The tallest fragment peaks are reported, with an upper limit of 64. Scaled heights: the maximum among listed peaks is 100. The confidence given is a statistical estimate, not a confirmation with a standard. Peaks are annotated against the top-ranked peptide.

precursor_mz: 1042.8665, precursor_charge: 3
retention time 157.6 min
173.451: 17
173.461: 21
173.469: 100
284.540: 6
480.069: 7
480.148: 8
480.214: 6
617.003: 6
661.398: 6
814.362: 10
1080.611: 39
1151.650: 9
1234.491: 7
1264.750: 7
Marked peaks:
y6-NH3 661.398
y10 1080.611
y11 1151.650
b12 1234.491
y12 1264.750
Best candidate: NASSLC[+58.0055]TSNPNSPITVFAIAPSFAGIFLTK [possible]

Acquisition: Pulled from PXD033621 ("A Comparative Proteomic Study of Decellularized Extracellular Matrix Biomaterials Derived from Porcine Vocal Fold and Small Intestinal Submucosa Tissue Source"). Organism(s): Sus scrofa. Conditions of this sample: material: vocal fold; treatment: native (not decellularized). Protein digestion was performed with trypsin. Analysis was carried out on Orbitrap Fusion.